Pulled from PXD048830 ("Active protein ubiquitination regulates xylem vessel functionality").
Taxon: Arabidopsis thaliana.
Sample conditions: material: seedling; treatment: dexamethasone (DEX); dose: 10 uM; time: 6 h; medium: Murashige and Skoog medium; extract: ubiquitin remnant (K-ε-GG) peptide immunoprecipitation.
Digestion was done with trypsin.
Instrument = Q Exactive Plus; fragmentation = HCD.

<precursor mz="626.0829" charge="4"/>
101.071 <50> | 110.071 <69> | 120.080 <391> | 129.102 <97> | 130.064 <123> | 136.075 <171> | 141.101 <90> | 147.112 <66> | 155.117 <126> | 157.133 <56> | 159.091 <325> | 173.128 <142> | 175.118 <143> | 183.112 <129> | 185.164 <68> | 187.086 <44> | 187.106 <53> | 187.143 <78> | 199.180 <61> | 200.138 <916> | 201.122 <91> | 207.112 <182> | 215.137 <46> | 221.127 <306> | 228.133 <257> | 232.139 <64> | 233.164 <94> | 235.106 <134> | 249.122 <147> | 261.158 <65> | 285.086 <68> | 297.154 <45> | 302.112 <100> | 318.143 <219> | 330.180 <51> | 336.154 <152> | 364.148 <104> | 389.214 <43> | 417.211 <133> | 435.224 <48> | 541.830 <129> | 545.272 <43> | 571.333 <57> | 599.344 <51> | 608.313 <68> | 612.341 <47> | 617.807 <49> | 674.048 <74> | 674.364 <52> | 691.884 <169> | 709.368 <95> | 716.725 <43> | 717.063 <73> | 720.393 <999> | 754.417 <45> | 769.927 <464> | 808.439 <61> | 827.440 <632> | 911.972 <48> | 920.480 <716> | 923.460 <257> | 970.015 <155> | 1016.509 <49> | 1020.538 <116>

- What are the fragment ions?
  175.118 y1; 571.333 y4; 541.830 y7++; 599.344 y8++; 691.884 y10++; 720.393 y11++; 769.927 y12++; 827.440 y13++; 920.480 y14++; 970.015 y15++; 1020.538 y16++; 228.133 b2; 911.972 y14-NH3++; 297.154 b3-H2O; 545.272 b5-H2O; 200.138 a2; 173.128 internal IS-CO; 183.112 internal IS-H2O; 201.122 internal IS; 207.112 internal SF-CO; 221.127 internal FT-CO; 235.106 internal SF; 249.122 internal FT; 302.112 internal WD; 318.143 internal SFT-H2O; 336.154 internal SFT; 435.224 internal SFTV; 101.071 immonium Q; 120.080 immonium F; 159.091 immonium W

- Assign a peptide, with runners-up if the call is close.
  NISFTVWDVGGQDK[+114.0429]IRPLWR
Match confidence: 99%

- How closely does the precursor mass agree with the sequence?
  Against the calculated m/z of 626.0817, the error is +2.0 ppm.

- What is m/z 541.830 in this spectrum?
  What appears at m/z 541.830 is y7++, namely the last 7 residues (KIRPLWR), charge 2+.

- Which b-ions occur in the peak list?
  b2.